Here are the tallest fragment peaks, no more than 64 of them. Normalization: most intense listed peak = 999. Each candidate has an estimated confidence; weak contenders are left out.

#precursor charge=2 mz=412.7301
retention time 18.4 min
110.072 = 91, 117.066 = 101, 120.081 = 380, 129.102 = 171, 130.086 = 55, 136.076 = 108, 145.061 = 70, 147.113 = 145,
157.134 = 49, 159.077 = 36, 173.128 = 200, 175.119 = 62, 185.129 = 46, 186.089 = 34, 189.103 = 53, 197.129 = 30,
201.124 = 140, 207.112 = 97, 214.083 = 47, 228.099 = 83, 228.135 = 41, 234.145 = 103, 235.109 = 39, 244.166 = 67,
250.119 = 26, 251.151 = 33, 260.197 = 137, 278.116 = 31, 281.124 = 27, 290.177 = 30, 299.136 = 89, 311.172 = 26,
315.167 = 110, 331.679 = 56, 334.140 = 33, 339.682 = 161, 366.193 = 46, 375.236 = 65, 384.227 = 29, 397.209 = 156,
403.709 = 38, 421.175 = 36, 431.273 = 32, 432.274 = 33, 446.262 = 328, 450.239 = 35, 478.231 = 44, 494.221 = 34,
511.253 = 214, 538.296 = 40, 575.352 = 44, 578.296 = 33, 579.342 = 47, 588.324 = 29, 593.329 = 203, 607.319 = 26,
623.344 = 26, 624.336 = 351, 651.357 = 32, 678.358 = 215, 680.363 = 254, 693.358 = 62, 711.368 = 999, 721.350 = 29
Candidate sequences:
  ISLNYSK: 99%
Modified residues: none | Matched intensity: 46% | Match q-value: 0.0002 | From protein: TonB-dependent receptor (Celly_2708, F0RAG2) | Residues whose order the peaks leave open: none
Ion assignments: 129.102 (y1-H2O) | 130.086 (y1-NH3) | 136.076 (Y immonium) | 147.113 (y1) | 173.128 (a2) | 201.124 (b2) | 228.135 (int. LN) | 234.145 (y2) | 250.119 (int. NY-CO) | 278.116 (int. NY) | 315.167 (int. SLN) | 397.209 (y3) | 478.231 (int. SLNY) | 494.221 (y4-NH3) | 511.253 (y4) | 624.336 (y5) | 693.358 (y6-H2O) | 711.368 (y6)

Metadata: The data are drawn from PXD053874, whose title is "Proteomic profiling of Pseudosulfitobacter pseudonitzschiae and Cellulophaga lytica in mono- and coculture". The study's record names Cellulophaga lytica and Pseudosulfitobacter pseudonitzschiae. Proteins were subjected to digestion with trypsin. MS2 spectra: HCD, acquired on Orbitrap Exploris 480.